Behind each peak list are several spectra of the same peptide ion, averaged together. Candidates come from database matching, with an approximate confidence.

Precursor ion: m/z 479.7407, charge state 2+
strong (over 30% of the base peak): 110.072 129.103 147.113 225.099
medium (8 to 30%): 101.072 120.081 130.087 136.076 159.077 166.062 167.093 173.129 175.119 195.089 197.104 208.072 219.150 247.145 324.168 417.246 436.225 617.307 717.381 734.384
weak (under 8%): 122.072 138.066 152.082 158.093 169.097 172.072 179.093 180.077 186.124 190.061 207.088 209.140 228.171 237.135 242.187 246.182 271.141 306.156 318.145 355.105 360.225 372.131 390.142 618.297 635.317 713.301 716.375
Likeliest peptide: SHVW[+31.9898]GNVK
How sure: 99%
Calculated monoisotopic mass: 957.4668 Da
Matched intensity: 66%
Bonds covered: 7 of 7
Protein match: 3-oxoacyl-[acyl-carrier-protein] synthase 1 (fabB, P0A953)
Protein positions: 46-53
Taxon: Escherichia coli
Peak identities:
y1: 147.113
y2: 246.182
y3: 360.225
y4: 417.246
y5: 635.317
y6: 734.384
y7^2+: 436.225
b2: 225.099
b3: 324.168
b6: 713.301
y1-H2O: 129.103
y1-NH3: 130.087
y2-H2O: 228.171
b2-H2O: 207.088
b3-H2O: 306.156
a2: 197.104
GN internal: 172.072
HV-CO internal: 209.140
HV internal: 237.135
GNV internal: 271.141
VW[+31.9898] internal: 318.145
W[+31.9898]GN internal: 390.142
H immonium: 110.072

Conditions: The sample derives from Escherichia coli. Fragmentation by HCD.